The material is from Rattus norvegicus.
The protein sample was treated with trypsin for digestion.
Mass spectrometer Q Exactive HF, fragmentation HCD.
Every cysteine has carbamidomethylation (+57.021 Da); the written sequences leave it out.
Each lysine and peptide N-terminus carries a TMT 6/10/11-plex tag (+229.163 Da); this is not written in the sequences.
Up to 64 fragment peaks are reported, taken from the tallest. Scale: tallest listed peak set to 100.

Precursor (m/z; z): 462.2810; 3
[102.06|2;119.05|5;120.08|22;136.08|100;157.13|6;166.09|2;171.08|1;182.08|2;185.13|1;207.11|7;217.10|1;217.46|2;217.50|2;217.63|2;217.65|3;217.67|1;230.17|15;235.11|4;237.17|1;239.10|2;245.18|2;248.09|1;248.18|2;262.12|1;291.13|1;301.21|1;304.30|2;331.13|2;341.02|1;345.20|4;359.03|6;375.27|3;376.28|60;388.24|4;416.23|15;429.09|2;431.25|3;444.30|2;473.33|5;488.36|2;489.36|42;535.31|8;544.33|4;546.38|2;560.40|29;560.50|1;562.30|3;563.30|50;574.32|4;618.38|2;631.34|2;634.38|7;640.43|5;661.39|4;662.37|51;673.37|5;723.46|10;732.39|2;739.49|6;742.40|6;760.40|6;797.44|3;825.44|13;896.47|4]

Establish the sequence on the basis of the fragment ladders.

The 3+ precursor ion, m/z 462.2810, has neutral mass 1383.821 Da.

The y-ion series, read from the C-terminus, with a start of 19.018 (water plus a proton):
y1 376.28: +357.26 = K(+229.16)
y2 489.36: +113.08 = L/I
y3 560.40: +71.04 = A
y4 723.46: +163.06 = Y
MH+ exceeds the last y ion by 661.37, corresponding to an open gap

The b-ion series, read from the N-terminus, with a start of 1.007 (one proton):
b1 345.20: +344.19 = D with the terminal +229.16
b2 416.23: +71.03 = A
b3 563.30: +147.07 = F
b4 662.37: +99.07 = V
b5 825.44: +163.07 = Y
b6 896.47: +71.03 = A
Subtract the last b ion from the whole peptide (MH+, less water): 470.35 = a gap consistent with K(+229.16) + L/I

The peptide in the match is DAFVYAIK, at 1383.817 Da by calculation. Caveat: nothing in these steps tells L from I.

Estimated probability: 99%
Peak assignments: 376.28 is y1, 489.36 is y2, 245.18 is y2^2, 560.40 is y3, 723.46 is y4, 345.20 is b1, 416.23 is b2, 563.30 is b3, 662.37 is b4, 825.44 is b5, 896.47 is b6, 388.24 is a2, 535.31 is a3, 634.38 is a4, 797.44 is a5, 157.13 is internal-AI-CO, 185.13 is internal-AI, 207.11 is internal-YA-CO, 235.11 is internal-YA, 120.08 is F immonium, 136.08 is Y immonium, 230.17 is tag ion